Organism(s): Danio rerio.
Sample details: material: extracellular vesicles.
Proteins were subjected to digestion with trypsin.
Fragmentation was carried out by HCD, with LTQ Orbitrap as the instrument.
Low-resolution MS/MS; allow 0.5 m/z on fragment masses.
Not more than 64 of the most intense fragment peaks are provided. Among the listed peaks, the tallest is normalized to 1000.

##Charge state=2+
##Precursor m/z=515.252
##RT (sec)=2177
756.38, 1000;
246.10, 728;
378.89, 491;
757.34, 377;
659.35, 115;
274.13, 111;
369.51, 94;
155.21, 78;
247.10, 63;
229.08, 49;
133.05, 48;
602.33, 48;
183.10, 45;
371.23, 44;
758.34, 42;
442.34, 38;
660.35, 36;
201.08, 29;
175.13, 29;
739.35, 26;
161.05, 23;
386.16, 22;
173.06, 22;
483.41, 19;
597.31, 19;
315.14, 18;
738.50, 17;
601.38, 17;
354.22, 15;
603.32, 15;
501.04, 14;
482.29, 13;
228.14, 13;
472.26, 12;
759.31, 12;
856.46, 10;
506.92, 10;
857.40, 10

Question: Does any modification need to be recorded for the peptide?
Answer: The answer is yes: carbamidomethylation on C1 and carbamidomethylation on C5.

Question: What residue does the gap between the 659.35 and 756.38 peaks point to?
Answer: The distance between the peaks is 97.03, which fits the residue mass of proline (P), 97.05.

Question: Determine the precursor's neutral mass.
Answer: 1028.489 Da, which is the difference m/z − 1.00728 multiplied by 2.

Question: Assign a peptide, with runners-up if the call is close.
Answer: C(+57.02)LPGC(+57.02)APVR (prob. 99%)

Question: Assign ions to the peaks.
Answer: a1+ 133.05 | y1+ 175.13 | a2+ 246.10 | b2+ or y2+ 274.13 | y7++ 378.89 | y4+ 442.34 | y5+ 602.33 | y5+ M+1 603.32 | y6+ 659.35 | y6+ M+1 660.35 | y7+ 756.38 | y7+ M+1 757.34

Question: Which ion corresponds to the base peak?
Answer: m/z: 756.38 | Ion: y7+ | Description: the last 7 residues (PGCAPVR), charge 1+